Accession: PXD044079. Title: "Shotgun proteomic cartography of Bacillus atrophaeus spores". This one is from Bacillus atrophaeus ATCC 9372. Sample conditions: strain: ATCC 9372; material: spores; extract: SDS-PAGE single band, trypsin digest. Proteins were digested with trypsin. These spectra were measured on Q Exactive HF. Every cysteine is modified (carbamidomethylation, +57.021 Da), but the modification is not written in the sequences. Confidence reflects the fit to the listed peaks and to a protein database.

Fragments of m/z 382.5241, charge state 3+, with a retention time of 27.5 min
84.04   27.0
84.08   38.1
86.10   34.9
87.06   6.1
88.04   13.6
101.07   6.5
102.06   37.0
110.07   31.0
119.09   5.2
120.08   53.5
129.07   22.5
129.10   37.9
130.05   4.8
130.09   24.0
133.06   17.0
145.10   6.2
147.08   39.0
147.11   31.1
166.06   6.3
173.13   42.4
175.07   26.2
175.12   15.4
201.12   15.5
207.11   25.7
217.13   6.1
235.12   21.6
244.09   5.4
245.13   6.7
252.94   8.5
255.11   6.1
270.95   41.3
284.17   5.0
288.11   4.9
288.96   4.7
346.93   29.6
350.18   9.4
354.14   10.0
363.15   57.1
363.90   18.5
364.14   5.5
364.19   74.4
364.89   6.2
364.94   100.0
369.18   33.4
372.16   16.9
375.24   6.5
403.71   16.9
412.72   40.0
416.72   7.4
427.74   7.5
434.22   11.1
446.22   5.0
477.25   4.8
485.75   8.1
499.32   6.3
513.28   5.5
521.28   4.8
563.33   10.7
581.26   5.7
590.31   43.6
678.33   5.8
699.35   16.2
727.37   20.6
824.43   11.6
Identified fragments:
  147.11 y1
  434.22 y4
  590.31 y6
  727.37 y7
  364.19 y7++
  824.43 y8
  412.72 y8++
  175.07 b2
  129.10 y1-H2O
  130.09 y1-NH3
  403.71 y8-H2O++
  477.25 y9-H2O++
  147.08 a2
  84.04 immonium E-H2O
  84.08 immonium K-NH3
  102.06 immonium E
  110.07 immonium H
  120.08 immonium F
Rank 1: SSFPHGVASEK
Confidence: 0.99
PTMs: none
Molecular formula: C50H76N14O17
Mass error: -0.7 ppm
Matched intensity: 44%
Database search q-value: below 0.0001
Source protein: Aminopeptidase (BATR1942_10545, A0ABM5LYU6)
Observed mass: 1144.550 Da
Order not fixed by the main ion series: G6-V7, A8-E10